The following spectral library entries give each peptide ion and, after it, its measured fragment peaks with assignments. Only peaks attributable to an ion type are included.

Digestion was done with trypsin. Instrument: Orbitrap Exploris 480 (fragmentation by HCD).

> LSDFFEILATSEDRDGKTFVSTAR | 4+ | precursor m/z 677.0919
102.055	26	imm(E)
120.081	77	imm(F)
173.128	42	a(2)
175.119	21	y(1)
201.123	44	b(2)
298.140	32	b(3)-H2O
316.154	26	b(3)
350.133	16	int SDF
390.204	11	int FEI
424.189	9	int FFE
434.237	9	y(4)
435.224	16	int TFVS
483.771	12	y(9)++
533.304	10	y(5)
580.956	21	y(16)+++
618.648	17	y(17)+++
619.327	26	y(11)++
656.349	24	y(18)+++
699.361	21	y(19)+++
739.337	12	b(6)
741.360	13	y(13)++
748.381	29	y(20)+++
781.421	15	y(7)
784.884	27	y(14)++
797.396	16	y(21)+++
835.412	66	y(15)++
861.930	10	y(16)-H2O++
862.425	12	y(16)-NH3++
864.766	14	y(23)+++
870.928	100	y(16)++
918.467	14	y(17)-H2O++
927.471	100	y(17)++
966.524	13	y(9)
984.013	49	y(18)++
1048.539	40	y(19)++
1122.071	21	y(20)++
1136.549	11	b(20)++
Match confidence: very high

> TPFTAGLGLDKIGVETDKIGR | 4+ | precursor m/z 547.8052
102.055	55	imm(E)
120.081	100	imm(F)
171.112	32	a(2)
175.118	15	y(1)
199.107	19	b(2)
345.226	10	y(3)
487.765	15	y(9)++
522.541	53	y(20)++++
522.793	62	y(20)++++ isotope
542.298	21	b(11)-H2O++
543.551	12	p-NH3++++
544.314	14	y(10)++
557.651	20	y(16)+++
581.331	24	y(17)+++
608.354	11	y(11)++
615.012	23	y(18)+++
615.349	33	y(18)+++ isotope
664.036	21	y(19)+++
664.370	29	y(19)+++ isotope
665.874	17	y(12)++
689.386	11	y(6)
750.919	37	y(14)++
818.444	9	y(7)
835.975	24	y(16)++
871.496	23	y(17)++
974.522	14	y(9)
Match confidence: very high

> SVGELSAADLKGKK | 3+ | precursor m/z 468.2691
102.055	7	imm(E)
129.102	22	y(1)-H2O
130.086	3	y(1)-NH3
141.065	3	int SA-H2O
147.113	8	y(1)
159.077	16	int SA
159.113	100	a(2)
173.129	2	int LS-CO
187.072	20	int GE
187.107	22	b(2)
201.123	3	int LS
226.118	2	b(3)-H2O
244.129	3	b(3)
272.162	1	int LSA
287.208	2	y(5)++
300.155	5	int GEL
332.231	4	y(3)
380.239	1	y(7)++
415.758	3	y(8)++
459.276	11	y(9)++
462.259	1	p-H2O+++
515.816	17	y(10)++
564.802	4	b(12)++
573.408	4	y(5)
608.848	52	y(12)++
688.437	5	y(6)
759.471	11	y(7)
830.510	11	y(8)
917.540	21	y(9)
1030.626	5	y(10)
Match confidence: very high

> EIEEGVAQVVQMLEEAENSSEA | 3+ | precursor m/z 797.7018
101.071	31	imm(Q)
102.055	75	a(1)
104.053	40	imm(M)
201.087	100	y(2)-H2O
215.138	38	a(2)
219.097	17	y(2)
225.124	15	b(2)-H2O
228.133	38	int GVA
243.133	25	b(2)
299.172	16	int VAQ
306.128	12	y(3)
327.202	12	int QVV
354.167	17	b(3)-H2O
372.178	17	b(3)
398.241	14	int VAQV
483.215	21	b(4)-H2O
507.209	8	y(5)
540.230	17	b(5)-H2O
558.237	11	b(5)
629.313	14	a(6)
639.299	24	b(6)-H2O
657.312	53	b(6)
710.334	12	b(7)-H2O
728.343	22	b(7)
856.403	61	b(8)
937.467	17	b(9)-H2O
955.471	77	b(9)
1054.546	26	b(10)
1182.593	24	b(11)
1296.625	9	b(12)-NH3
1313.647	15	b(12)
Match confidence: very high